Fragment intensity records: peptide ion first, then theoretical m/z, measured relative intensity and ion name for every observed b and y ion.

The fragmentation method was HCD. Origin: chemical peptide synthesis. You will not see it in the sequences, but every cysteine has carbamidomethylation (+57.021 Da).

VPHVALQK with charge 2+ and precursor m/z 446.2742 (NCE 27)
147.1128 9 y1
197.1284 8 b2
275.1714 2 y2
334.1874 6 b3
348.2136 99 y6^2
396.7400 100 y7^2
433.2558 2 b4
459.2926 10 y4
504.2929 2 b5
558.3610 15 y5
617.3770 3 b6
695.4199 24 y6
745.4355 3 b7
792.4727 8 y7

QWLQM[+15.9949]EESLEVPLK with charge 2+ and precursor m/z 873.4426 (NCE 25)
147.1128 8 y1
260.1969 3 y2
315.1452 21 b2
357.2496 100 y3
428.2292 17 b3
456.3181 21 y4
556.2878 3 b4
585.3607 8 y5
595.8023 2 y10^2
659.8316 14 y11^2
698.4447 5 y6
703.3232 2 b5
716.3736 10 y12^2
785.4767 12 y7
809.4133 4 y13^2
914.5193 10 y8
961.4084 2 b7
1043.5619 16 y9
1048.4404 1 b8
1161.5245 1 b9
1190.5973 23 y10
1290.5671 4 b10
1318.6559 18 y11
1389.6355 8 b11
1431.7400 20 y12

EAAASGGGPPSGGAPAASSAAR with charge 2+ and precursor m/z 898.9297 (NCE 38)
175.1190 23 y1
201.0870 23 b2
246.1561 9 y2
272.1241 23 b3
317.1932 7 y3
343.1612 6 b4
404.2252 8 y4
491.2572 18 y5
550.2782 16 y13^2
562.2944 11 y6
598.8046 95 y14^2
601.2576 3 b8
633.3315 5 y7
730.3842 100 y8
801.4213 15 y9
858.4428 24 y10
915.4643 51 y11
1002.4963 39 y12
1099.5491 85 y13
1196.6018 62 y14
1253.6233 31 y15
1310.6448 22 y16
1367.6663 25 y17
1454.6982 25 y18
1525.7354 4 y19

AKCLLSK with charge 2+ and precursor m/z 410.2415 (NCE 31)
147.1128 40 y1
200.1394 17 b2
234.1448 47 y2
293.6727 4 b5^2
347.2289 27 y3
360.1700 10 b3
374.7229 32 y6^2
460.3130 15 y4
473.2541 9 b4
586.3381 8 b5
620.3436 100 y5
673.3702 3 b6
748.4386 7 y6

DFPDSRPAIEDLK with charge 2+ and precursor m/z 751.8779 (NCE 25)
147.1128 15 y1
260.1969 44 y2
263.1026 5 b2
375.2238 6 y3
475.1823 1 b4
504.2664 3 y4
514.7904 31 y9^2
564.7697 1 b10^2
620.8303 50 y11^2
622.2831 1 b11^2
694.3644 100 y12^2
718.3155 4 b6
785.4404 7 y7
999.4894 3 b9
1028.5735 5 y9
1128.5320 12 b10
1143.6005 2 y10
1240.6532 11 y11
1243.5590 55 b11
1356.6431 14 b12

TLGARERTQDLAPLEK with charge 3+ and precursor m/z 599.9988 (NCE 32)
147.1128 33 y1
215.1390 4 b2
272.1605 1 b3
276.1554 15 y2
389.2395 2 y3
392.7249 2 b7^2
393.2238 1 y7^2
443.2487 1 b8^2
486.2922 11 y4
499.2987 1 b5
507.2780 1 b9^2
507.7769 1 y9^2
557.3293 2 y5
564.7914 48 b10^2
621.3335 18 b11^2
628.3413 2 b6
650.3488 1 y11^2
656.8521 100 b12^2
670.4134 5 y6
705.3784 14 b13^2
728.3994 1 y12^2
761.9205 83 b14^2
785.4404 1 y7
792.4286 2 y14^2
826.4418 88 b15^2
1014.5466 1 y9
1128.5756 1 b10

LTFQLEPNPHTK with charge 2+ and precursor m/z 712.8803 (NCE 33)
147.1128 10 y1
215.1390 20 b2
248.1605 9 y2
347.1876 4 y6^2
362.2074 2 b3
385.2194 7 y3
482.2722 48 y4
490.2660 16 b4
532.2802 2 y9^2
596.3151 5 y5
603.3501 5 b5
605.8144 7 y10^2
656.3383 2 y11^2
693.3679 100 y6
732.3926 2 b6
822.4105 30 y7
935.4945 47 y8
1063.5531 11 y9
1210.6215 12 y10

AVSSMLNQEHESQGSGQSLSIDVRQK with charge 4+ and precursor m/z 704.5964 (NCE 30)
147.1128 16 y1
171.1128 100 b2
258.1448 21 b3
265.6741 4 y4^2
379.7296 4 y6^2
423.2456 18 y7^2
431.2725 13 y3
479.7876 5 y8^2
523.3036 15 y9^2
530.3409 60 y4
615.8437 11 y11^2
619.3134 5 y17^3
645.3679 42 y5
659.3597 4 y12^2
662.3276 13 y18^3
687.8704 21 y13^2
705.0138 63 y19^3
743.0281 27 y20^3
758.4519 29 y6
780.7228 30 y21^3
795.4157 11 y15^2
824.4030 34 y22^3
845.4839 91 y7
853.4136 30 y23^3
859.9370 11 y16^2
882.4243 92 y24^3
928.4665 28 y17^2
958.5680 27 y8
1045.6000 32 y9
1114.0386 14 y20^2
1170.5806 6 y21^2

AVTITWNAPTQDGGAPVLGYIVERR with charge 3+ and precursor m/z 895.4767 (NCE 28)
166.1137 1 y2^2
171.1128 15 b2
175.1190 3 y1
272.1605 33 b3
280.1692 1 y4^2
331.2201 6 y2
336.7112 1 y5^2
385.2445 7 b4
446.7536 3 y7^2
486.2922 13 b5
503.2956 1 y8^2
601.3562 4 y10^2
636.8748 1 y11^2
665.3855 1 y12^2
672.3715 2 b6
693.8962 25 y13^2
751.4097 6 y14^2
786.4145 2 b7
815.4390 2 y15^2
857.4516 6 b8
865.9628 3 y16^2
892.4999 1 y7
914.4892 100 y17^2
950.0078 41 y18^2
1007.0292 56 y19^2
1100.0688 39 y20^2
1150.5928 48 y21^2
1207.1348 8 y22^2
1257.6586 11 y23^2
1386.7852 3 y13

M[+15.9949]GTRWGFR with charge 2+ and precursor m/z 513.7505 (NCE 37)
175.1190 100 y1
205.0641 6 b2
322.1874 9 y2
361.1983 13 y5^2
379.2088 45 y3
411.7221 4 y6^2
440.2328 48 y7^2
462.2129 4 b4
565.2881 75 y4
852.3821 3 b7
879.4584 3 y7

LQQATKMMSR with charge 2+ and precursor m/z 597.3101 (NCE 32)
175.1190 11 y1
242.1499 57 b2
262.1510 7 y2
370.2085 15 b3
377.1909 2 y6^2
393.1915 9 y3
412.7095 3 y7^2
441.2456 5 b4
476.7388 28 y8^2
510.2543 1 b9^2
524.2319 26 y4
540.7681 23 y9^2
542.2933 1 b5
652.3269 21 y5
753.3746 43 y6
801.4287 2 b7
824.4117 62 y7
952.4703 100 y8
1019.5012 2 b9
1080.5288 2 y9